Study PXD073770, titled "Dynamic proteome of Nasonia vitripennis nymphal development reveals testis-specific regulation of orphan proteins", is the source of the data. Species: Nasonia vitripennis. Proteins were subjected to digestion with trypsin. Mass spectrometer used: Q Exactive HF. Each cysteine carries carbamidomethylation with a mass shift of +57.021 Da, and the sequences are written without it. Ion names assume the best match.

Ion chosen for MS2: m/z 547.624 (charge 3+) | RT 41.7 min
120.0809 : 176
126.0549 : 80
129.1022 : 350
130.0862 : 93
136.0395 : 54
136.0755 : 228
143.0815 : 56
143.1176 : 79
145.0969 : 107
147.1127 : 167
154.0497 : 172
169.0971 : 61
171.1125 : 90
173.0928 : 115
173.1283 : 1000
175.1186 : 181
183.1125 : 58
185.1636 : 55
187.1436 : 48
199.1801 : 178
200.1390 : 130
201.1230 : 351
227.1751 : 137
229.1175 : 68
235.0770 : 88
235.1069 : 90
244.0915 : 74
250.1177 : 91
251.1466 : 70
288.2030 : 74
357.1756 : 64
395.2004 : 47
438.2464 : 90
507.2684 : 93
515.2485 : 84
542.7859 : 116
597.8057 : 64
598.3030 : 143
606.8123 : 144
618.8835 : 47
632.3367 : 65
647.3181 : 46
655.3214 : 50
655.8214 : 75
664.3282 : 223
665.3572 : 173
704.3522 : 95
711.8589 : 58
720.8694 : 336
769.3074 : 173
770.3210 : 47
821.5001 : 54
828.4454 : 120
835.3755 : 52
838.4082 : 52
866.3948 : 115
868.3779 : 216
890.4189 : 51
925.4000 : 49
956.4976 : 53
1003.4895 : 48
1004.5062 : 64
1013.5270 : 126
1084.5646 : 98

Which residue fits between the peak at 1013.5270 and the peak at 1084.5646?
The residue matching the gap of 71.0376 is alanine (A), residue mass 71.0371.

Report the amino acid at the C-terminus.
K, lysine.

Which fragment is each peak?
y1 +K = 147.1127, y4 +PGH = 438.2464, y7 +SFR = 828.4454, y8 +Q = 956.4976, y9 +G = 1013.5270, y9++ = 507.2684, y10 +A = 1084.5646, y10++ = 542.7859, y11++ +Q = 606.8123, y12++ +D = 664.3282, y13++ +L = 720.8694, b2 +SI = 201.1230, y1-H2O = 129.1022, y1-NH3 = 130.0862, y11-H2O++ = 597.8057, y11-NH3++ = 598.3030, y12-H2O++ = 655.3214, y12-NH3++ = 655.8214, y13-H2O++ = 711.8589, b2-H2O = 183.1125, a2 = 173.1283, internal IL-CO = 199.1801, internal IL = 227.1751, internal LD = 229.1175, internal SF = 235.1069, internal DQ = 244.0915, internal LDQ = 357.1756, F immonium = 120.0809

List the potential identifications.
1) SILDQAGQSFRPGHK [99%]

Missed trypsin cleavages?
It has none.

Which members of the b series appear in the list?
b2.

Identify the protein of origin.
poly(A)-specific ribonuclease (A0A7M7T6E7), residues 393 to 407; number of other genes with the same peptide: 1.